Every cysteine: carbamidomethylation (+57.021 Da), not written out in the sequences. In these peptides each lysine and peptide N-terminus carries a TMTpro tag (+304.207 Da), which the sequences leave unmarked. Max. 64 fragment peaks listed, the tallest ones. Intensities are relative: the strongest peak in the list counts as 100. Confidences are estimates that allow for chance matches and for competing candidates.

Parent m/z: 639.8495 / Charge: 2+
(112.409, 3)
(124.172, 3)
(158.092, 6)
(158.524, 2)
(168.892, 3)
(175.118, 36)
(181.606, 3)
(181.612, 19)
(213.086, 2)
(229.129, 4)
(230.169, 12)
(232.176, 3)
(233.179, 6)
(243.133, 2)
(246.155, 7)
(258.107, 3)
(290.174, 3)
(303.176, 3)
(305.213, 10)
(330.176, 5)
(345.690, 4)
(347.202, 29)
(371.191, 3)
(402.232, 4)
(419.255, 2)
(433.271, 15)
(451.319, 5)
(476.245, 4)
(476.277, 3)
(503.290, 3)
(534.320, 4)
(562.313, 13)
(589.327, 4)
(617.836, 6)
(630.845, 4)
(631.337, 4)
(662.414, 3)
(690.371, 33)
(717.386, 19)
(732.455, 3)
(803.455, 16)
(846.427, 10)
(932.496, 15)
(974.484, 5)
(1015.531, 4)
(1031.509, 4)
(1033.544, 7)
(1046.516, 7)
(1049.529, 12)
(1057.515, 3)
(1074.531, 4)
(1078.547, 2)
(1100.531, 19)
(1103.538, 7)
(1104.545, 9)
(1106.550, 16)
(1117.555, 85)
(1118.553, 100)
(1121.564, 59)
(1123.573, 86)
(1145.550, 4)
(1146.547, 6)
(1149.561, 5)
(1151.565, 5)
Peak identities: 175.118: y1, 246.155: y2, 347.202: y3, 476.245: y4, 589.327: y5, 717.386: y6, 846.427: y7, 433.271: b1, 562.313: b2, 690.371: b3, 803.455: b4, 932.496: b5, 1033.544: b6, 158.092: y1-NH3, 229.129: y2-NH3, 330.176: y3-NH3, 1015.531: b6-H2O, 534.320: a2, 630.845: parent-H2O^2, 631.337: parent-NH3^2, 371.191: int(EQL), 305.213: cleaved tag
Peptide candidates:
- QEQLETAR | 0.99
PTMs: only the fixed ones | Calculated mass: 1277.6900 Da | Precursor mass error: -4.4 ppm | Intensity explained: 32% | Bond coverage: 7 of 7 | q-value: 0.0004 | From protein: Glycerol-3-phosphate dehydrogenase, mitochondrial (GPD2, P43304) | Position in protein: 589-596 | Order not fixed by the main ion series: none

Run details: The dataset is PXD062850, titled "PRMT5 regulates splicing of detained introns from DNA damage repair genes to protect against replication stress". Species: Homo sapiens. Conditions of this sample: material: Merkel cell carcinoma cells. The protease used was trypsin. Instrument = Orbitrap Eclipse; fragmentation = HCD.